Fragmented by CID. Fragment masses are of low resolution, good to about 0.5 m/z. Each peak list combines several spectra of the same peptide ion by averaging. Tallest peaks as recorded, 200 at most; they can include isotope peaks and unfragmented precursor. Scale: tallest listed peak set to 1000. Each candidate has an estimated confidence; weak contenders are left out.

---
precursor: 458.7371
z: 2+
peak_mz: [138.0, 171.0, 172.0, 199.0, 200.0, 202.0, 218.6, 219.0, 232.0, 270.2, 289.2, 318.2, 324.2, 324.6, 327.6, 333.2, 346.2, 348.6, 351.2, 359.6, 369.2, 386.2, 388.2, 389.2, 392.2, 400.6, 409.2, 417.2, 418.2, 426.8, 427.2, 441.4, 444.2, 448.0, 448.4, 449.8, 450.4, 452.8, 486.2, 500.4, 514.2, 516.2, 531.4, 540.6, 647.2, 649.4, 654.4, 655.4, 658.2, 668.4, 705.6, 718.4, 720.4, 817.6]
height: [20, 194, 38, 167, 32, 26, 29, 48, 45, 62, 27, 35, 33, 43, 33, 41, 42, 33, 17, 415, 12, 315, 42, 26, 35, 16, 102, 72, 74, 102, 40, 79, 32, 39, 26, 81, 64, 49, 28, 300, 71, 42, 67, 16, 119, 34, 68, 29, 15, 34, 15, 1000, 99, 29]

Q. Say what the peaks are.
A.
232.0,y2
289.2,y3
386.2,y4
500.4,y5
647.2,y6
718.4,y7
359.6,y7 2+
409.2,y8 2+
199.0,b2
270.2,b3
417.2,b4
531.4,b5
514.2,b5-NH3
668.4,b7-NH3
171.0,a2
449.8,prec-H2O 2+

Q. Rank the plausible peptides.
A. {"VVAM(+15.99)NPGGR": "99%"}

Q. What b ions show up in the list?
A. b2, b3, b4 and b5.